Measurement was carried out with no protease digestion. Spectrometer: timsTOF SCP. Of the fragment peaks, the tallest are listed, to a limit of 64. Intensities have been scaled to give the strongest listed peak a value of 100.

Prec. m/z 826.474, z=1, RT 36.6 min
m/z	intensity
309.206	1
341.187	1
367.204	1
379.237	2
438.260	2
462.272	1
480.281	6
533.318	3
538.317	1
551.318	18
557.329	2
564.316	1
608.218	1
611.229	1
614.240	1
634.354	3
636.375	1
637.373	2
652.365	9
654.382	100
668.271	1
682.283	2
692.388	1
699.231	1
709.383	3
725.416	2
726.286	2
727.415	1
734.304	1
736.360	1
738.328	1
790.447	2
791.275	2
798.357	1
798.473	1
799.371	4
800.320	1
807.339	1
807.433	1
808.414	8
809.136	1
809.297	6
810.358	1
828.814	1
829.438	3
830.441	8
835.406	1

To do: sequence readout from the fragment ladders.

The precursor sits at m/z 826.474 with charge 1+, so the neutral mass is 825.467 Da.

y series (read from the C-terminus; start 19.018, water plus a proton):
y? 557.329: +538.311 = a gap (residues unknown)
y? 654.382: +97.053 = P
y? 725.416: +71.034 = A
Intact peptide (MH+) less the final y ion: 101.06 = T

b series | from N-terminus | start H+ (1.007):
b? 480.281: +479.274 = a gap (residues unknown)
b? 551.318: +71.037 = A
b? 652.365: +101.047 = T
b? 709.383: +57.018 = G
Spacing between the final b ion and MH+ minus water: 99.08 = V

Across the two ladders, b 480.281 to the complement of y 557.329: 210.13 = perhaps L/I + P (order unknown)

These singly charged ions give only part of the sequence: TAP(210.13 Da)ATGV.

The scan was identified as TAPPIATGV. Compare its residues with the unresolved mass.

210.13 Da is PI, whose residues add up to 210.137.
The peptide's calculated mass is 825.460 Da.

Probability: 0.99
Ions assigned:
APPI internal: 379.237
b5-H2O: 462.272
b5: 480.281
b6: 551.318
y6: 557.329
b7-H2O: 634.354
y7-H2O: 636.375
b7: 652.365
y7: 654.382
b8: 709.383
y8: 725.416